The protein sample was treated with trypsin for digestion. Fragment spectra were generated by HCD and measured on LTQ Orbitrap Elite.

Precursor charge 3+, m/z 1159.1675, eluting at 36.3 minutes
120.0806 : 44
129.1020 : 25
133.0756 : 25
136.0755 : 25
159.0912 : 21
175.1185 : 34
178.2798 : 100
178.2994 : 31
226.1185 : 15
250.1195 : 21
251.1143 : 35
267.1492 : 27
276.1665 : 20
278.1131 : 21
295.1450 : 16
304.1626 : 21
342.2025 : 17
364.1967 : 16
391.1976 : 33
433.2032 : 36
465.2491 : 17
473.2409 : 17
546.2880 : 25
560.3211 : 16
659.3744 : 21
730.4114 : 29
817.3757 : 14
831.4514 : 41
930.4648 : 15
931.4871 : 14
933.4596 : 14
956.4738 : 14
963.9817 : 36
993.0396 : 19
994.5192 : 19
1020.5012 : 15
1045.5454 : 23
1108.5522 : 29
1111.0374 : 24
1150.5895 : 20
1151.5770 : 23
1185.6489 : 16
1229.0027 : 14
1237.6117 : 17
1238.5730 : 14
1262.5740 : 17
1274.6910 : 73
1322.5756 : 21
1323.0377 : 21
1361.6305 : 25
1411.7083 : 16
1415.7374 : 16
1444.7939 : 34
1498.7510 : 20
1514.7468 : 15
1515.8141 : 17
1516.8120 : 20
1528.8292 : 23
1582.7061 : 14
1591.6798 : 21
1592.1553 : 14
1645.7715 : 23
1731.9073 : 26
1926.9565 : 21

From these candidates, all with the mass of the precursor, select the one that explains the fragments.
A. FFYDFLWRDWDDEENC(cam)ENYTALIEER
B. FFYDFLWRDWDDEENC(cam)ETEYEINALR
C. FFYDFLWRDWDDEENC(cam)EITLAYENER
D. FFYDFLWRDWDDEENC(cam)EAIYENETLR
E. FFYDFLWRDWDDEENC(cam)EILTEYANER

Choice A (FFYDFLWRDWDDEENC(cam)ENYTALIEER). How many b and y ions does each candidate match? 14 for A, 6 for B, 7 for C, 6 for D and 7 for E.

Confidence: almost certain
Peak annotations: {"175.1185": "y1", "304.1626": "y2", "433.2032": "y3", "546.2880": "y4", "659.3744": "y5", "730.4114": "y6", "831.4514": "y7", "994.5192": "y8", "1108.5522": "y9", "1237.6117": "y10", "1229.0027": "y19(2+)", "295.1450": "b2", "1591.6798": "b11", "1323.0377": "b19(2+)", "267.1492": "a2", "120.0806": "imm. F", "136.0755": "imm. Y", "159.0912": "imm. W"}
Probable co-eluting peptide: LIDMLSEAGLPVIEATSFVSPK, 2+, precursor 1159.12. Ions: b3 342.2025, b4 473.2409, b9 930.4648, y12 1274.6910, y14 1444.7939, y17 1731.9073